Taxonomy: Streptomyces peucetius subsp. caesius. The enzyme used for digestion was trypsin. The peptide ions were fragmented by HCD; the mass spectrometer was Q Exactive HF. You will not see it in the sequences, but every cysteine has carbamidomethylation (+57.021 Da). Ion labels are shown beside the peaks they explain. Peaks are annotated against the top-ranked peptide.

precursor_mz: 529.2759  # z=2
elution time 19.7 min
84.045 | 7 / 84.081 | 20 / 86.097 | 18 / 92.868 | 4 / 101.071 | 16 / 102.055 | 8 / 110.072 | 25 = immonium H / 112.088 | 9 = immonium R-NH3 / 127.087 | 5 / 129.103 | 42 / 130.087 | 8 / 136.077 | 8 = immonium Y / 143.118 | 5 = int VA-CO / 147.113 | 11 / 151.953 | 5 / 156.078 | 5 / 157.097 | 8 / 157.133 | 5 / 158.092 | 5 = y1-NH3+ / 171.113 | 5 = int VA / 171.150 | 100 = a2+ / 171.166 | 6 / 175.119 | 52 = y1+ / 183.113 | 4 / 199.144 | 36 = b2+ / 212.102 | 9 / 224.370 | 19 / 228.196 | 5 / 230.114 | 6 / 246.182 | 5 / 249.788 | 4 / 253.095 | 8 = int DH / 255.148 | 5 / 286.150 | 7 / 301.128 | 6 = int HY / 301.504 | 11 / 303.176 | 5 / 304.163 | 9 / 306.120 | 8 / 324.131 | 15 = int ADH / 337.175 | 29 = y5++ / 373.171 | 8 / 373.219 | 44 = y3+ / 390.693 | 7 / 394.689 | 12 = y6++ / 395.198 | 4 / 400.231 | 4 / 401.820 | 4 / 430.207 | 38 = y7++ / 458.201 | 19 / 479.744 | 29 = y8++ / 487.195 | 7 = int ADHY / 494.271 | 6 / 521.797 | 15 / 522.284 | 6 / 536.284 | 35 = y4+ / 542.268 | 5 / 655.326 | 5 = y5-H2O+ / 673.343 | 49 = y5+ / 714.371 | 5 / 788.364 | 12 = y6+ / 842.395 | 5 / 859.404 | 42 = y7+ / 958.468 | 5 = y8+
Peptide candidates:
- VVADHYPTR (prob. 99%)
Modifications: none
Molecular formula: C47H72N14O14
Monoisotopic mass: 1056.5352 Da
Precursor mass error: +1.9 ppm
Cleavages seen: 7 of 8
Observed mass: 1056.537 Da